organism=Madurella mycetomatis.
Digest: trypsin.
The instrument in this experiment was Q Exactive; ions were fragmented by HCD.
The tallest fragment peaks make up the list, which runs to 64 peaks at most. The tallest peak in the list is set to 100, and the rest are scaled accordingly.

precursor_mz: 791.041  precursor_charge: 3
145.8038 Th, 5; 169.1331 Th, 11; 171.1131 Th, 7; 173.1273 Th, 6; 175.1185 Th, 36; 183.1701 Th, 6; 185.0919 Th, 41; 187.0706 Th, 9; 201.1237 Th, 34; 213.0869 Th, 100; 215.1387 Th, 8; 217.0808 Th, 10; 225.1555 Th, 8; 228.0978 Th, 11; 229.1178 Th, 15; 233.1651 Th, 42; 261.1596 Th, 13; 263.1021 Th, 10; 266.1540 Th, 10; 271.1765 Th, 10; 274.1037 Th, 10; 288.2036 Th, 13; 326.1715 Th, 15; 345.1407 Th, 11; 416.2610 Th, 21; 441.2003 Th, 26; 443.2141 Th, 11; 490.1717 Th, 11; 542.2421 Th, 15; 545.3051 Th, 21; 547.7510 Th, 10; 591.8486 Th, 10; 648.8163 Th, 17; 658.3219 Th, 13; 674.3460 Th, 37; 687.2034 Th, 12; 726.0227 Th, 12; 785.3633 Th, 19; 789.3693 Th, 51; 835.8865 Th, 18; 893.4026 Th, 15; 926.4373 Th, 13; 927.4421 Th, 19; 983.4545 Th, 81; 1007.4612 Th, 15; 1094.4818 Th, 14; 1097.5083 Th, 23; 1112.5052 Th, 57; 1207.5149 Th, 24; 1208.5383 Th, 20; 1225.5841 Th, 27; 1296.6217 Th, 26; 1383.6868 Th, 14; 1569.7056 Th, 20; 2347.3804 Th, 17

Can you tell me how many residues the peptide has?
The peptide has 21 residues.

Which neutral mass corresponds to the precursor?
That works out to 2370.101 Da: (m/z − 1.00728) × 3.

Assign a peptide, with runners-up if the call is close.
* LFPDIDTSGEALEGHDEEQIR, high

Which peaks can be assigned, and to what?
175.12,y1+
288.20,y2+
416.26,y3+
545.31,y4+
674.35,y5+
789.37,y6+
926.44,y7+
983.45,y8+
1112.51,y9+
1225.58,y10+
1296.62,y11+
648.82,y11++
1569.71,y14+
785.36,y14++
835.89,y15++
893.40,y16++
1007.46,y18++
261.16,b2+
271.18,y2-NH3+
1094.48,y9-H2O+
547.75,y9-H2O++
1208.54,y10-NH3+
233.17,a2+
185.09,internal-PD-CO
187.07,internal-GE
201.12,internal-DI-CO
213.09,internal-PD
217.08,internal-DT
229.12,internal-DI
274.10,internal-SGE
326.17,internal-PDI
345.14,internal-SGEA
441.20,internal-PDID
443.21,internal-EALE

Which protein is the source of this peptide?
isopentenyl-diphosphate Delta-isomerase (MMYC01_205914, A0A175W387), residues 21 to 41.

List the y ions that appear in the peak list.
y1, y2, y3, y4, y5, y6, y7, y8, y9, y10, y11, y14, y15, y16 and y18.